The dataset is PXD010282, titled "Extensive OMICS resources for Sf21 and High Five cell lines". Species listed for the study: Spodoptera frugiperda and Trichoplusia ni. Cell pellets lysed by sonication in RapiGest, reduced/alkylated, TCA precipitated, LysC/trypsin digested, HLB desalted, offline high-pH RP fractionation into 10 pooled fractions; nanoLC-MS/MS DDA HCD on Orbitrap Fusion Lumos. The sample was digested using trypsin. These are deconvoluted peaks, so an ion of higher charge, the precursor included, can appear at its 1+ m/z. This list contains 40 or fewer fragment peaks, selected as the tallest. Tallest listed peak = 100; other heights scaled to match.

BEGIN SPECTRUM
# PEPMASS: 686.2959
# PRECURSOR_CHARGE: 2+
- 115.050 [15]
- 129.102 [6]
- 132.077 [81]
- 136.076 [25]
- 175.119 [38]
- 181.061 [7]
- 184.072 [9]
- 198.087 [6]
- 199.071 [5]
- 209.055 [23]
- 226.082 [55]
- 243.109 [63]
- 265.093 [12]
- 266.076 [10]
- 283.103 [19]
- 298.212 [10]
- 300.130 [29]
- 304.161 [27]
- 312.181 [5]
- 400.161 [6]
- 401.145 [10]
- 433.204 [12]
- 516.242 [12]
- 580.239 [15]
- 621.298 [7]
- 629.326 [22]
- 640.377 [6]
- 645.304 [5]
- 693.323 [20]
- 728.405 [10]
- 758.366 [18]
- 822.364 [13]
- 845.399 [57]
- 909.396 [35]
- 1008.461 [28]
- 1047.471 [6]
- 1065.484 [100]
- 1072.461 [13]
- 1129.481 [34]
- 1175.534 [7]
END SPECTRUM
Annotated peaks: y1+ +R at 175.119; y2+ +E at 304.161; y3+ +E at 433.204; y4+ +M[Oxidation] at 580.239; y5+ +L at 693.323; y6+ +E at 822.364; y7+ +S at 909.396; y8+ +Y at 1072.461; y9+ +G at 1129.481; b2+ +NQ at 243.109; b3+ +G at 300.130; y4-CH4SO+ at 516.242; y5-CH4SO+ at 629.326; y6-CH4SO+ at 758.366; y7-CH4SO+ at 845.399; y8-CH4SO+ at 1008.461; y9-CH4SO+ at 1065.484; b2-NH3+ at 226.082; b3-NH3+ at 283.103; immonium Y at 136.076
Leading candidate: NQGYSELM[Oxidation]EER
Match probability: 99%
Modified residues: oxidation on M8; Formula: C55H86N16O23S; Calculated monoisotopic mass: 1370.5772 Da; Explained intensity: 72%; Bond coverage: 9 of 10; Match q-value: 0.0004; Measured neutral mass: 1370.577 Da